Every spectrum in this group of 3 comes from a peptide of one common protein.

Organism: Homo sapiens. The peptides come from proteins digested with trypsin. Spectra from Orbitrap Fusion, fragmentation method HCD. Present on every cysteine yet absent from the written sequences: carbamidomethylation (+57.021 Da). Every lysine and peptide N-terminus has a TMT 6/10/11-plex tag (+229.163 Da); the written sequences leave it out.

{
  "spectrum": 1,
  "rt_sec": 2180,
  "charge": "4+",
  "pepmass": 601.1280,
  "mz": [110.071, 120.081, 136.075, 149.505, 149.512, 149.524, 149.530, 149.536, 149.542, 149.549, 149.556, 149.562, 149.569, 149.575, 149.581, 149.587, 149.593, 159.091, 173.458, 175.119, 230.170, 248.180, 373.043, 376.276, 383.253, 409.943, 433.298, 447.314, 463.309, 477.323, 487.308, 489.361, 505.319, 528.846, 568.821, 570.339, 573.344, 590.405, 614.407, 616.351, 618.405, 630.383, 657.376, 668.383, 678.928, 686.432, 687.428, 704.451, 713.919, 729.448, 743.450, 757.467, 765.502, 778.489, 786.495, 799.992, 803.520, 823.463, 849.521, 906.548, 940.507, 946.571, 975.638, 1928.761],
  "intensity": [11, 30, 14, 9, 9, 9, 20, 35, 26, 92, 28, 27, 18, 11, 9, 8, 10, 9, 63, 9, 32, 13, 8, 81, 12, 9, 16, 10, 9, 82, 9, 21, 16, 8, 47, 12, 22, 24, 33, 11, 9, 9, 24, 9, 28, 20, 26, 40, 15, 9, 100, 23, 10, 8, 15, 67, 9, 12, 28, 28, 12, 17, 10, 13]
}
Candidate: ETILALKEEIVNLTK (prob. 0.99)
Labelled peaks: cleaved tag 230.170, y1 376.276, y2 477.323, internal-KE 487.308, b3 573.344, y3 590.405, b7++ 614.407, internal-KEE 616.351, b8++ 678.928, b4 686.432, y4-NH3 687.428, y4 704.451, b9++ 743.450, b5 757.467, y5-NH3 786.495, b10++ 799.992, y5 803.520, b11++ 849.521, b12++ 906.548

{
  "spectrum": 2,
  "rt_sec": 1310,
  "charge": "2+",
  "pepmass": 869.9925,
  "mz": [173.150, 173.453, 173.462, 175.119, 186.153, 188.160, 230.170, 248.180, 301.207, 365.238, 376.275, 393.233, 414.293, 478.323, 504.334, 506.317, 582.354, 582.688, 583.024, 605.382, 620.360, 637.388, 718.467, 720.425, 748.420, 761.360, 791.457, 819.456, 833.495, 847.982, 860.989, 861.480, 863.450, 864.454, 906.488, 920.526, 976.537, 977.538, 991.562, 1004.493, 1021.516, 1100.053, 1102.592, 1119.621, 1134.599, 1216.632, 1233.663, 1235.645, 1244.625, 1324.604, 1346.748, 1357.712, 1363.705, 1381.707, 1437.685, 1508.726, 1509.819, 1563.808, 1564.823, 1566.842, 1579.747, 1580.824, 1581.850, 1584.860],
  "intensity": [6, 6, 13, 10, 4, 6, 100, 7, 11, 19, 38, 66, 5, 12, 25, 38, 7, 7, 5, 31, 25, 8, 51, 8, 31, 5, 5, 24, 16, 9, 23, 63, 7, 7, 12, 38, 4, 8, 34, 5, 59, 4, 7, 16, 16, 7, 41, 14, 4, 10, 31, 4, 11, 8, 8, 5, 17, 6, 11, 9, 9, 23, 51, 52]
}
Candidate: YINQASDLTQK (prob. 0.99)
Labelled peaks: cleaved tag 230.170, a1 365.238, y1 376.275, b1 393.233, a2 478.323, y2 504.334, b2 506.317, y3 605.382, b3 620.360, y4 718.467, a4 720.425, b4 748.420, a5 791.457, b5 819.456, y5 833.495, precursor-H2O++ 860.989, precursor-NH3++ 861.480, b6 906.488, y6 920.526, y7 991.562, b7-NH3 1004.493, b7 1021.516, y8-NH3 1102.592, y8 1119.621, b8 1134.599, y9-NH3 1216.632, y9 1233.663, b9 1235.645, y10 1346.748, b10 1363.705

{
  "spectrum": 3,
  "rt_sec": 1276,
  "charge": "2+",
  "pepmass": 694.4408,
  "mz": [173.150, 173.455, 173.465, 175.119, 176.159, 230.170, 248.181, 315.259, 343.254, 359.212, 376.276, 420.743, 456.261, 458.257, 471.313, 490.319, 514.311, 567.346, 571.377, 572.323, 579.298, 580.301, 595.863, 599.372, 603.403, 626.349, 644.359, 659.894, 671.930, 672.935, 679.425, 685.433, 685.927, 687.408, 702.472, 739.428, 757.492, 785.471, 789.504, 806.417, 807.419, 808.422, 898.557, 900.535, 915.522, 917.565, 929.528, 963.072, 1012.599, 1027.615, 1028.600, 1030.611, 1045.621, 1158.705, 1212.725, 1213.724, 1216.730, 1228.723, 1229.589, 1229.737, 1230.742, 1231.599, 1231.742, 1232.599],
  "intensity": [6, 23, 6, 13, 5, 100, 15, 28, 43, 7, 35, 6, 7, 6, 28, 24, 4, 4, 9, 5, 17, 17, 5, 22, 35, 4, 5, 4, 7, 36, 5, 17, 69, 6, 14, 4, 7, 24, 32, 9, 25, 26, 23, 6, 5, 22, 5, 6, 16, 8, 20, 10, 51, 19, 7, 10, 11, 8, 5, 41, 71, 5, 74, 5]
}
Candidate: IQQSVLNK (prob. 0.99)
Labelled peaks: cleaved tag 230.170, a1 315.259, b1 343.254, y1 376.276, b2 471.313, y2 490.319, y7-H2O++ 514.311, a3 571.377, b3 599.372, y3 603.403, precursor-H2O++ 685.433, precursor-NH3++ 685.927, y4 702.472, b5 785.471, y5 789.504, b6 898.557, y6-NH3 900.535, y6 917.565, b7 1012.599, y7-H2O 1027.615, y7-NH3 1028.600, y7 1045.621

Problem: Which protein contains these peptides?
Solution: Cilia- and flagella-associated protein 58 (CFAP58, Q5T655).

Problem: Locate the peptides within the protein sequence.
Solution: ETILALKEEIVNLTK (118-132), YINQASDLTQK (445-455), IQQSVLNK (633-640).

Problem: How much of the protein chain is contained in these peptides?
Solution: 4% (34 of 872 residues).